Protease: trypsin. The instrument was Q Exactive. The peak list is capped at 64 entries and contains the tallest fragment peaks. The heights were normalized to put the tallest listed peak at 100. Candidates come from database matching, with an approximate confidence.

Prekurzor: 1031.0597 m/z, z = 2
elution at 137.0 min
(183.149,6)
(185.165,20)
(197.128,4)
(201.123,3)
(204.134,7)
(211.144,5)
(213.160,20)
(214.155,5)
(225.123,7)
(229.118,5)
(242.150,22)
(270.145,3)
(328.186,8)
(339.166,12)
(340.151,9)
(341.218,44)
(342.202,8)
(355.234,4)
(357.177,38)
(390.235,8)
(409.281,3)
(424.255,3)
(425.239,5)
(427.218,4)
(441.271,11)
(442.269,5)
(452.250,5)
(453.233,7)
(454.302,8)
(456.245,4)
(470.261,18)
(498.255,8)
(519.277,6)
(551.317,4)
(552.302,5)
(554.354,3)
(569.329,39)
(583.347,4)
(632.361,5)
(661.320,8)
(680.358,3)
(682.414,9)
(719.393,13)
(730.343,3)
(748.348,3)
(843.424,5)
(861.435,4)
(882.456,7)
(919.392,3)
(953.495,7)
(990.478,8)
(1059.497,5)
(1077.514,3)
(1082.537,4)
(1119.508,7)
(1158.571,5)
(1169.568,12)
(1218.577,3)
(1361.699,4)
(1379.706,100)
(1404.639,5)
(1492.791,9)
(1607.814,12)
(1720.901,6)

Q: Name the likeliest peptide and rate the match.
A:
#1 VIQLDIPISEAYSLESVGK (0.99)

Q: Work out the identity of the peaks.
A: 1379.706 is y13, 341.218 is b3, 569.329 is b5, 357.177 is internal QLD, 242.150 is internal IQ, 213.160 is b2, 185.165 is a2, 470.261 is internal IQLD, 719.393 is y7, 1607.814 is y15, 1169.568 is y11, 682.414 is b6, 1492.791 is y14, 454.302 is b4, 661.320 is internal PISEAY, 498.255 is internal PISEA, 342.202 is internal LDI, 390.235 is y4, 204.134 is y2, 953.495 is y9, 882.456 is y8, 519.277 is y5, 183.149 is internal IP-CO, 1720.901 is y16, 229.118 is internal LD, 552.302 is b5-NH3, 214.155 is internal IQ-CO, 632.361 is y6, 211.144 is internal IP, 1082.537 is y10, 1361.699 is y13-H2O, 551.317 is b5-H2O, 427.218 is internal PISE, 355.234 is internal IQL, 201.123 is internal IS
Apparently also in the isolation window: LNGPLYDAVSIAEDDQWR, charge 2, m/z 1031.50; its peaks: 919.392 is y7, 1119.508 is y9, 1218.577 is y10, 1404.639 is y12